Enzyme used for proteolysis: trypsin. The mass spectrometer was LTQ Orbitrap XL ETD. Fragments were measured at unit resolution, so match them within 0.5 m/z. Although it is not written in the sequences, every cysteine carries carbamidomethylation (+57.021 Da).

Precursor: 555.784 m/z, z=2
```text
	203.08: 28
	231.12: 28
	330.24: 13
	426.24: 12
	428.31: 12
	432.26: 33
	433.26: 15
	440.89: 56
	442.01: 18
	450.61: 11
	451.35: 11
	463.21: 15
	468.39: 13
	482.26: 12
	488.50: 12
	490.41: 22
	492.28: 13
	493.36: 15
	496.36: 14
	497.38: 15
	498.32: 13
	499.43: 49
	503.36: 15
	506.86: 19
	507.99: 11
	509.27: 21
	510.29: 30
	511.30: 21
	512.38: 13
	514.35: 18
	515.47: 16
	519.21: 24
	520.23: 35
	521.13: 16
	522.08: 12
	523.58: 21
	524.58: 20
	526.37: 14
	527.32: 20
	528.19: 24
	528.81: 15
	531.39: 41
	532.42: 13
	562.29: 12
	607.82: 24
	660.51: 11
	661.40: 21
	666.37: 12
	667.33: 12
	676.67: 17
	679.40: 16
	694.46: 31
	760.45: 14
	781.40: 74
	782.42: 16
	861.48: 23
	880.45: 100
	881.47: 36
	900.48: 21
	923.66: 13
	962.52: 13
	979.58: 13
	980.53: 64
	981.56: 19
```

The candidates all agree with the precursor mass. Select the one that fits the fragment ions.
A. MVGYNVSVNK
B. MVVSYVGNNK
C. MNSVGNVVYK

Selected: B, MVVSYVGNNK.

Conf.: 99%
Fragment ions:
432.26	y4
531.39	y5
694.46	y6
781.40	y7
880.45	y8
440.89	y8(2+)
979.58	y9
490.41	y9(2+)
231.12	b2
330.24	b3
679.40	b6
962.52	y9-NH3
562.29	b5-H2O
661.40	b6-H2O
203.08	a2
532.42	y5 isotope
782.42	y7 isotope
881.47	y8 isotope